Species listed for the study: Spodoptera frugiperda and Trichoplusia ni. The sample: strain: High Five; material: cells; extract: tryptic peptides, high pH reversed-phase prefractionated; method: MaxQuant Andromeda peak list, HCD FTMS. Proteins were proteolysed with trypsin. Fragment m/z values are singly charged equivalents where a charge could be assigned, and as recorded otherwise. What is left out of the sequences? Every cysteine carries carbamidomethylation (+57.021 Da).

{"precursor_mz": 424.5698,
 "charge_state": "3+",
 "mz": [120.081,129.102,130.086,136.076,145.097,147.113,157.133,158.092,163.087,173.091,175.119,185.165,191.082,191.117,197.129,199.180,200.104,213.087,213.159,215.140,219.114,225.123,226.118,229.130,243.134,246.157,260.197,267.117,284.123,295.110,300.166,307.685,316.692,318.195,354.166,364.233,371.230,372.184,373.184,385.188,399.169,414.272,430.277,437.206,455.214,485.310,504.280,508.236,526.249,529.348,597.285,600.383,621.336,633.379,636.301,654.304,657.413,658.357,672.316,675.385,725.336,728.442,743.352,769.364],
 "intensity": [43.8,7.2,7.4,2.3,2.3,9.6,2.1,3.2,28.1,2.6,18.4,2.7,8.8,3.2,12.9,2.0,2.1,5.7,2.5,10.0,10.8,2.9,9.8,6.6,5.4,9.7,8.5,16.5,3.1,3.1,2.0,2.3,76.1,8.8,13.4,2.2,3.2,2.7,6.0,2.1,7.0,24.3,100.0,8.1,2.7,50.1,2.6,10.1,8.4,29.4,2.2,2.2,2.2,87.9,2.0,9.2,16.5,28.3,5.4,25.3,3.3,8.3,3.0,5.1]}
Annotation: 175.119 y1 | 246.157 y2 | 430.277 y4 | 529.348 y5 | 600.383 y6 | 657.413 y7 | 728.442 y8 | 243.134 b2 | 672.316 b7 | 743.352 b8 | 158.092 y1-NH3 | 229.130 y2-NH3 | 300.166 y3-NH3 | 225.123 b2-H2O | 354.166 b3-H2O | 455.214 b4-H2O | 526.249 b5-H2O | 597.285 b6-H2O | 654.304 b7-H2O | 725.336 b8-H2O | 215.140 a2 | 200.104 int AAG
Shortlist: {"ELETAAGAVLAAR": "99%"}
Formula: C54H94N16O19
Calculated monoisotopic mass: 1270.6881 Da
Matched intensity: 32%
Backbone bonds with an ion: 8 of 12
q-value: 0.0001
Protein: Zinc finger protein on ecdysone puffs-like isoform X1 (LOC113497025, A0A7E5VVB2)
Protein positions: 403-415
Species: Trichoplusia ni
Neutral mass: 1270.688 Da
Order taken from the database: E1-L2, E3-A5, L10-A11